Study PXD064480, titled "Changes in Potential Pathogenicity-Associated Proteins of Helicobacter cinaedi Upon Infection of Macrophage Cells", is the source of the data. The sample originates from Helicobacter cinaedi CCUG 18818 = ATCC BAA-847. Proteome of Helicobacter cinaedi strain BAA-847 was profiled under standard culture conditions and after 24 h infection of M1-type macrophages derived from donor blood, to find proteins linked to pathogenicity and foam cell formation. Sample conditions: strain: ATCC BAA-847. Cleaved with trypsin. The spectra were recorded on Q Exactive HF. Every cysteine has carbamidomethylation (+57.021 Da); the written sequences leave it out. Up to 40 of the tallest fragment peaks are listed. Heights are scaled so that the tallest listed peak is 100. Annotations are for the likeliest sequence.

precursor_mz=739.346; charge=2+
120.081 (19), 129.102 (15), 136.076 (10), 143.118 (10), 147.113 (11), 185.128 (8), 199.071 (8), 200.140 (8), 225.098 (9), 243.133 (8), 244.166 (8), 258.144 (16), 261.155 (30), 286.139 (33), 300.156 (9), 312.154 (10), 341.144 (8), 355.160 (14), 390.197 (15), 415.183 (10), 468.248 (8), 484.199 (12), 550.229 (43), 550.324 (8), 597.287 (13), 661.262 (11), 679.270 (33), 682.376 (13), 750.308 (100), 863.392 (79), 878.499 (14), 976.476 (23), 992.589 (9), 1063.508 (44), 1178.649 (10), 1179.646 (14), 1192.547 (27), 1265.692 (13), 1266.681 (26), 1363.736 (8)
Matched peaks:
750.31: y7
863.39: y8
1063.51: y10
550.23: y5
679.27: y6
286.14: b3
261.16: y3
1192.55: y11
976.48: y9
258.14: a3
390.20: y4
129.10: y1-H2O
597.29: b6-H2O
484.20: b5-H2O
661.26: y6-H2O
147.11: y1
415.18: b4
300.16: int. GIE
243.13: int. IE
185.13: int. IA
Match: DGIESLIAECEGGK, probability 99%
Modifications: only the fixed ones
Matched intensity: 71%
Cleavages seen: 10 of 13
Protein: Cystathionine beta-lyase (metC, A0AAI8MLY3)
Residues: 55-68